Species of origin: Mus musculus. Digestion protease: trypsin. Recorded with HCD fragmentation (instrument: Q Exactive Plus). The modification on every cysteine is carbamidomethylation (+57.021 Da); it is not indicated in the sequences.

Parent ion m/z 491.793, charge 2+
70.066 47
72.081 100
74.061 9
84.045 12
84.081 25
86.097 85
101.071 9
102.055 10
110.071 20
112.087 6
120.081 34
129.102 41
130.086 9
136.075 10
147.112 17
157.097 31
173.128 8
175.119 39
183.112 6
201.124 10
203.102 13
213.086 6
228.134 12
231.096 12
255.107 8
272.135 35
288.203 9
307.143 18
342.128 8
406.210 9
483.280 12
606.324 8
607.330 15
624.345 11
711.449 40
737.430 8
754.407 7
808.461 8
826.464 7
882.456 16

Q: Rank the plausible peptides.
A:
1) RDPLAALAR [0.99]

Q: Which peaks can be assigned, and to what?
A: imm(P) = 70.066, imm(L/I) = 86.097, imm(R-NH3) = 112.087, y1 = 175.119, internal DP = 213.086, b2-NH3 = 255.107, b2 = 272.135, parent-NH3^2+ = 483.280, b6 = 624.345, y7 = 711.449, b7 = 737.430, b8 = 808.461

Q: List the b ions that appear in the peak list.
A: b2, b6, b7 and b8.